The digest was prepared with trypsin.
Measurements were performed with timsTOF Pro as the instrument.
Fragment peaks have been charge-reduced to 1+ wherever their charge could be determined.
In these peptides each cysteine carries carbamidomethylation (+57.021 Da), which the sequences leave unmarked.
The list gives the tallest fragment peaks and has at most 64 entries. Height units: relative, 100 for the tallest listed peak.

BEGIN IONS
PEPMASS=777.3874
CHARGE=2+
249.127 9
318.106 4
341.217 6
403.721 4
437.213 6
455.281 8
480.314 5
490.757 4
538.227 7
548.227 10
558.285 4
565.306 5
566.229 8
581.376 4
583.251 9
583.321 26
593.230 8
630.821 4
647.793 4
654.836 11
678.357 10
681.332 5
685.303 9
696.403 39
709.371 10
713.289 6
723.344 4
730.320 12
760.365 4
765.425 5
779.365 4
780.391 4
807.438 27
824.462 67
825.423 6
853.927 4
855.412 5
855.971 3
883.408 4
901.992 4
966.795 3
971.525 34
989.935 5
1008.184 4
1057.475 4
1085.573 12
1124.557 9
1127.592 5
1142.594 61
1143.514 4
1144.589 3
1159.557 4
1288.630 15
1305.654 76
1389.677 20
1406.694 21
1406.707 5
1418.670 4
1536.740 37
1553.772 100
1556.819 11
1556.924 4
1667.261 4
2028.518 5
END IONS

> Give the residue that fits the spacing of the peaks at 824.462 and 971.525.
Measured gap 147.063 versus residue mass 147.068: a match to phenylalanine (F).

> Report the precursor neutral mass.
The m/z less the proton mass (1.00728), all multiplied by 2, is 1552.760 Da.

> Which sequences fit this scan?
  FTYGNFQLEGHLK, probability 99%

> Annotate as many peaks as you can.
583.321  y5
696.403  y6
824.462  y7
971.525  y8
1085.573  y9
1142.594  y10
1305.654  y11
1406.707  y12
249.127  b2
583.251  b5
730.320  b6
647.793  b11²⁺
565.306  y5-H2O
807.438  y7-NH3
1288.630  y11-NH3
566.229  b5-NH3
713.289  b6-NH3
1553.772  p
437.213  LEGH internal

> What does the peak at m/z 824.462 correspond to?
m/z: 824.462 | Ion: y7 | Description: the last 7 residues (QLEGHLK), charge 1+

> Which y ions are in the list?
y5, y6, y7, y8, y9, y10, y11 and y12.

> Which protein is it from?
Presequence protease, mitochondrial (Pitrm1, Q8K411), residues 266 to 278.